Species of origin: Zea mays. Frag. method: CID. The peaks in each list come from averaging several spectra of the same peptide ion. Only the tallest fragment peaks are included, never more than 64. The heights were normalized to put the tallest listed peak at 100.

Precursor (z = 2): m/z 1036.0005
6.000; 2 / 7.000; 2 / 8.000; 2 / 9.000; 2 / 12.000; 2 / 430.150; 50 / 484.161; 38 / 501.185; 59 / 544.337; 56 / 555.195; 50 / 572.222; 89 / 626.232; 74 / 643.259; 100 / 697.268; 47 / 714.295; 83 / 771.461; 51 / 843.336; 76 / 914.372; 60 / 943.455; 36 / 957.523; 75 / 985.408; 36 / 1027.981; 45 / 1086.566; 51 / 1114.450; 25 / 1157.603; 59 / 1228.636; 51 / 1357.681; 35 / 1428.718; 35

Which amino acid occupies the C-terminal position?
K, lysine.

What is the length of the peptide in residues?
Length: 22 residues.

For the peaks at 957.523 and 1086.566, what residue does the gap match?
Observed 129.043, residue mass 129.043, matched to glutamate (E).

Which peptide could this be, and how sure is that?
ADNEAAAAEAAEGEGAVATKPK
Probability: 99%

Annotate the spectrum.
y5 (544.337) | y8 (771.461) | y10 (957.523) | y11 (1086.566) | y12 (1157.603) | y13 (1228.636) | y14 (1357.681) | y15 (1428.718) | b4 (430.150) | b5 (501.185) | b6 (572.222) | b7 (643.259) | b8 (714.295) | b9 (843.336) | b10 (914.372) | b11 (985.408) | b12 (1114.450) | b5-NH3 (484.161) | b6-NH3 (555.195) | b7-NH3 (626.232) | b8-NH3 (697.268)

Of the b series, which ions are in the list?
b4, b5, b6, b7, b8, b9, b10, b11 and b12.

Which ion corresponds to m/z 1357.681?
What appears at m/z 1357.681 is y14, namely the last 14 residues (EAAEGEGAVATKPK), charge 1+.

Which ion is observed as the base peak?
m/z 643.259 is b7: the first 7 residues (ADNEAAA), charge 1+.